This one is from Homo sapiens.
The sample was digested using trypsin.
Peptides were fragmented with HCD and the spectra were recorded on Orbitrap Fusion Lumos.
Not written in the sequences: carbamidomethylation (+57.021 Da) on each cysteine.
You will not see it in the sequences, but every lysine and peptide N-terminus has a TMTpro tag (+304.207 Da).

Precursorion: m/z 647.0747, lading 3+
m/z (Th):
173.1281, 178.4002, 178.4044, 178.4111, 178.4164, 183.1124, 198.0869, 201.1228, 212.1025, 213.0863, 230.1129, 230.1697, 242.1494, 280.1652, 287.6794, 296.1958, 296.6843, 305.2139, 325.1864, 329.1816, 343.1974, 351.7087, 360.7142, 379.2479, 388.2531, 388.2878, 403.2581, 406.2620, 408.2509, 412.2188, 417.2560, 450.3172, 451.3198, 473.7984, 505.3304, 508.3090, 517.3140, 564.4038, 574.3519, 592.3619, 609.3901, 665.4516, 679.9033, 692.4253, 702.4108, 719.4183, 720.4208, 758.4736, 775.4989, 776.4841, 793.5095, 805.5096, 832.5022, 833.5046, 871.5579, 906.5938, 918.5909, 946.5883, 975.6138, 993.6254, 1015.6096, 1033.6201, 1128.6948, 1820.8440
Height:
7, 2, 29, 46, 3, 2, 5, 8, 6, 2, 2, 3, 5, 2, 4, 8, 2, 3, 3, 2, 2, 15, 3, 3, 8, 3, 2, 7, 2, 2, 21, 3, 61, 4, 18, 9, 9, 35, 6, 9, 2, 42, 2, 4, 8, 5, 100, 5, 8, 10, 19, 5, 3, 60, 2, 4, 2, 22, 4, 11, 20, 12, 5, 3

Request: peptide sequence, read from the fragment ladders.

The uncharged mass of the precursor at m/z 647.0747 (3+) is 1938.202 Da.

y series from the C-terminal end, starting value H2O + H+ (19.018):
y1 451.3198: +432.3020 = K(+304.21)
y2 564.4038: +113.0840 = L/I
y3 665.4516: +101.0478 = T
y4 793.5095: +128.0579 = Q
y5 906.5938: +113.0843 = L/I
y6 993.6254: +87.0316 = S
How far from the last y ion to MH+? 945.58 = a gap, left open

b series | from N-terminus | start H+ (1.007):
b1 406.2620: +405.2547 = T with the terminal +304.21
b2 505.3304: +99.0684 = V
b3 592.3619: +87.0315 = S
b4 720.4208: +128.0589 = Q
b5 833.5046: +113.0838 = L/I
b6 946.5883: +113.0837 = L/I
b7 1033.6201: +87.0318 = S

The peptide in the match is TVSQIISLQTLK, at 1938.201 Da by calculation. The masses do not tell L from I, so that choice is not read from the ladders.

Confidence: secure
Peak annotations: 720.42 b4, 451.32 y1, 833.50 b5, 665.45 y3, 564.40 y2, 946.59 b6, 1015.61 b7-H2O, 793.51 y4, 505.33 b2, 1033.62 b7, 993.63 y6, 776.48 y4-NH3, 592.36 b3, 775.50 y4-H2O, 702.41 b4-H2O, 201.12 IS internal, 388.25 y4-H2O++, 173.13 IS-CO internal, 406.26 b1, 574.35 b3-H2O, 212.10 QT-H2O internal, 805.51 a5, 1128.69 b8-H2O, 758.47 y11-H2O++, 242.15 QI internal, 975.61 y6-H2O, 906.59 y5, 692.43 a4, 325.19 LQT-H2O internal, 305.21 intact tag, 230.11 QT internal, 343.20 LQT internal, 918.59 a6, 183.11 IS-H2O internal, 329.18 SQI internal